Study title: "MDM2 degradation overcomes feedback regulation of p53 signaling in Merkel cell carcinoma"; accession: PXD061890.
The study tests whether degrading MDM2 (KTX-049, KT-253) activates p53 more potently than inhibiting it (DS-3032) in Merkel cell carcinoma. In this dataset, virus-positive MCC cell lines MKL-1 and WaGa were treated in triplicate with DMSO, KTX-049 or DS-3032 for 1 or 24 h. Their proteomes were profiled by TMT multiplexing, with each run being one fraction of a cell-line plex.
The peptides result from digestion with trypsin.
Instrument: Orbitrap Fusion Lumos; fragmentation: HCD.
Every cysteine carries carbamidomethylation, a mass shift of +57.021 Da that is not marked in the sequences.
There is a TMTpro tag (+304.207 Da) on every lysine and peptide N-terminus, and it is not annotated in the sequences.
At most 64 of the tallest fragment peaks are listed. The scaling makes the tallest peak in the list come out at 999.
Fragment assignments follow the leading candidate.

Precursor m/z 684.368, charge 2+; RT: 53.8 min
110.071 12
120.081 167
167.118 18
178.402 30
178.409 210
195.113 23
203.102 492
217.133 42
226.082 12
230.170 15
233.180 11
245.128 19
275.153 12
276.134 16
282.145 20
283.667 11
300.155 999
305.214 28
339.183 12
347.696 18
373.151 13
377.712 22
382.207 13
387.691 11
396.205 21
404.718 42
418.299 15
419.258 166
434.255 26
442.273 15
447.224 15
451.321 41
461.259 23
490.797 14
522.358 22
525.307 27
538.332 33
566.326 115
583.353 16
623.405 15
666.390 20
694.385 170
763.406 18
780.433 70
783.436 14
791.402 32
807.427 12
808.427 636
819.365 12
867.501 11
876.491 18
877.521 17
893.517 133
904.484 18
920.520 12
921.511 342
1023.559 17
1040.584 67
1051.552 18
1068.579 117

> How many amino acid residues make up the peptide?
9 amino acid residues.

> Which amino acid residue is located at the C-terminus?
Serine (S).

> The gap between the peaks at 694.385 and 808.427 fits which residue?
For a gap of 114.042, the match is asparagine (N), with residue mass 114.043.

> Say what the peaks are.
203.102  y2 +PS
300.155  y3 +P
447.224  y4 +F
419.258  b1 +N
566.326  b2 +F
694.385  b3 +Q
808.427  b4 +N
921.511  b5 +I
1068.579  b6 +F
282.145  y3-H2O
791.402  b4-NH3
904.484  b5-NH3
1051.552  b6-NH3
538.332  a2
666.390  a3
780.433  a4
893.517  a5
1040.584  a6
167.118  PP-CO internal
195.113  PP internal
217.133  FP-CO internal
245.128  FP internal
276.134  FQ internal
120.081  imm. F
305.214  whole tag

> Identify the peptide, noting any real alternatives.
* NFQNIFPPS (high)

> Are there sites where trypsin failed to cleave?
Count: 0.

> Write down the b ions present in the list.
b1, b2, b3, b4, b5 and b6.

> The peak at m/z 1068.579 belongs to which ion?
The peak at m/z 1068.579 comes from b6, that is, the first 6 residues (NFQNIF), charge 1+.